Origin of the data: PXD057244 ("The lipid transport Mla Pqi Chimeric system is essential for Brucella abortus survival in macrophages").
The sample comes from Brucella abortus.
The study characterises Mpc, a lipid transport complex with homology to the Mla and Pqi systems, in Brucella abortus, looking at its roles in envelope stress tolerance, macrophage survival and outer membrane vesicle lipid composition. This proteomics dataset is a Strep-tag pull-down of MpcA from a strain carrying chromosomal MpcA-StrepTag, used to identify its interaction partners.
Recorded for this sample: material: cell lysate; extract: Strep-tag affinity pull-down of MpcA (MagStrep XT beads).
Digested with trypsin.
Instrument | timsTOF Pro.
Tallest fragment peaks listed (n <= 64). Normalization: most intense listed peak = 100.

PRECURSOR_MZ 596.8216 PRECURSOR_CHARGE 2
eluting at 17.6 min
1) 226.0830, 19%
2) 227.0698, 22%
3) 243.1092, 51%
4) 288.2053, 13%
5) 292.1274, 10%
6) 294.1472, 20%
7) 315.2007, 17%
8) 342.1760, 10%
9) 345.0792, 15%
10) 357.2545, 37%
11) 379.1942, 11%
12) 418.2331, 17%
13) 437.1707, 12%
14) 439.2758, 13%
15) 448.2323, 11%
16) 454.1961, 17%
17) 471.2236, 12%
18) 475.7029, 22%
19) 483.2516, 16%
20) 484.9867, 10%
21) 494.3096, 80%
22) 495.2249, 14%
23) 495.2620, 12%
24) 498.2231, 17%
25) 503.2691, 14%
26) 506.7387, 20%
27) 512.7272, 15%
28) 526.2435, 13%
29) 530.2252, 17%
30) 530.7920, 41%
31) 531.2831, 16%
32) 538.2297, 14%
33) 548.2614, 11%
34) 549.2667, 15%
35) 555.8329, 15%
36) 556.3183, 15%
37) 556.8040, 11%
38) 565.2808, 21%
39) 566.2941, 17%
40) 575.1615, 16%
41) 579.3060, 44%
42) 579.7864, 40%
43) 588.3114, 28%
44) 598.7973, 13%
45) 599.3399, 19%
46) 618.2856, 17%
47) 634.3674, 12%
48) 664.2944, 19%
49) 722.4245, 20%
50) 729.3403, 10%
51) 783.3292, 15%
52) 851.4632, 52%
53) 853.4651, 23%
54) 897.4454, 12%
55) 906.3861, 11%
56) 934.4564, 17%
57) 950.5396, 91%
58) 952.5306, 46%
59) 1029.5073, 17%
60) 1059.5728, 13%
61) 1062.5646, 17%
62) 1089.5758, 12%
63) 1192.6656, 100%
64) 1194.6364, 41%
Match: NQVELN(+0.98)HPIK
Est. probability: 98%
Precursor mass error: +3.2 ppm; From protein: Large ribosomal subunit protein bL9 (rplI, Q57ER5); Measured neutral mass: 1191.629 Da; Order not shown by the fragments: N1-Q2, L5-N6, P8-K10
Fragment matches:
y_3 357.2545
y_4 494.3096
y_6 722.4245
y_7 851.4632
y_8 950.5396
b_2 243.1092
b_3 342.1760
b_4 471.2236
y_9-H2O²⁺ 530.7920
y_9-NH3²⁺ 531.2831
b_2-NH3 226.0830
b_4-NH3 454.1961
b_5-H2O 566.2941
b_9-NH3 1029.5073
parent-NH3²⁺ 588.3114
internal ELN(+0.98)H 495.2249